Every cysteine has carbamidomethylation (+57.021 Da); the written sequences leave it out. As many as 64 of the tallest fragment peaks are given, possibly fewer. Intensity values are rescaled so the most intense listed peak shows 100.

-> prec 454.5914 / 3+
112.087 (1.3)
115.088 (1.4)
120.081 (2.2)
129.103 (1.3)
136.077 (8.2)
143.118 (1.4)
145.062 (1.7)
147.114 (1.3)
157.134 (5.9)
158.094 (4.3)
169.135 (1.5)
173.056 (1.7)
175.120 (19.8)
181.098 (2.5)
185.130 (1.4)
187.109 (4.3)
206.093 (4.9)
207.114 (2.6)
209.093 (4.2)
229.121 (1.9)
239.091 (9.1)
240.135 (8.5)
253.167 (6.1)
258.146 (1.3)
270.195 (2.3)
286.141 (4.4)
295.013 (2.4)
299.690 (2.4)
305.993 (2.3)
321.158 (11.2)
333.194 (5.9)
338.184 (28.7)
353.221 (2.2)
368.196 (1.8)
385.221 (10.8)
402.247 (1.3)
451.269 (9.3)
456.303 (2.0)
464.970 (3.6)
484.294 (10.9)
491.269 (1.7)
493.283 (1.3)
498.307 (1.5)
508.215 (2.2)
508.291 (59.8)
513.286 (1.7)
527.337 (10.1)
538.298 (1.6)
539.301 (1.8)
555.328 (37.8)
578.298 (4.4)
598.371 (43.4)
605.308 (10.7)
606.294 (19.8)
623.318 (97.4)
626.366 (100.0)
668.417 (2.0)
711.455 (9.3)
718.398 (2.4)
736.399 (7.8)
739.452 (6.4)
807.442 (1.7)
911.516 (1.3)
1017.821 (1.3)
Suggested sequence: LRDVAALN(+0.98)GLYR
Certainty: confident, 99%
Not ruled out: nothing close
Elemental formula: C60H100N18O18 | Calculated monoisotopic mass: 1360.7463 Da | Matched intensity: 84% | Taxon: Homo sapiens | Observed mass: 1360.752 Da
What each peak is:
112.087 (1.3) "R-NH3 immonium"
115.088 (1.4) "unknown"
120.081 (2.2) "unknown"
129.103 (1.3) "unknown"
136.077 (8.2) "Y immonium"
143.118 (1.4) "unknown"
145.062 (1.7) "N(+0.98)G-CO internal"
147.114 (1.3) "unknown"
157.134 (5.9) "AL-CO internal"
158.094 (4.3) "y1-NH3"
169.135 (1.5) "unknown"
173.056 (1.7) "N(+0.98)G internal"
175.120 (19.8) "y1"
181.098 (2.5) "unknown"
185.130 (1.4) "AL internal"
187.109 (4.3) "unknown"
206.093 (4.9) "unknown"
207.114 (2.6) "unknown"
209.093 (4.2) "unknown"
229.121 (1.9) "LN(+0.98) internal"
239.091 (9.1) "unknown"
240.135 (8.5) "unknown"
253.167 (6.1) "b2-NH3"
258.146 (1.3) "unknown"
270.195 (2.3) "b2"
286.141 (4.4) "DVA internal"
295.013 (2.4) "unknown"
299.690 (2.4) "unknown"
305.993 (2.3) "unknown"
321.158 (11.2) "y2-NH3"
333.194 (5.9) "unknown"
338.184 (28.7) "y2"
353.221 (2.2) "unknown"
368.196 (1.8) "b3-NH3"
385.221 (10.8) "b3"
402.247 (1.3) "unknown"
451.269 (9.3) "y3"
456.303 (2.0) "unknown"
464.970 (3.6) "unknown"
484.294 (10.9) "b4"
491.269 (1.7) "y4-NH3"
493.283 (1.3) "unknown"
498.307 (1.5) "unknown"
508.215 (2.2) "unknown"
508.291 (59.8) "y4"
513.286 (1.7) "unknown"
527.337 (10.1) "a5"
538.298 (1.6) "b5-NH3"
539.301 (1.8) "unknown"
555.328 (37.8) "b5"
578.298 (4.4) "unknown"
598.371 (43.4) "a6"
605.308 (10.7) "unknown"
606.294 (19.8) "y5-NH3"
623.318 (97.4) "y5"
626.366 (100.0) "b6"
668.417 (2.0) "unknown"
711.455 (9.3) "a7"
718.398 (2.4) "unknown"
736.399 (7.8) "y6"
739.452 (6.4) "b7"
807.442 (1.7) "y7"
911.516 (1.3) "unknown"
1017.821 (1.3) "unknown"

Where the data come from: Species: Homo sapiens. Cleaved with trypsin. For these spectra the fragmentation method was HCD.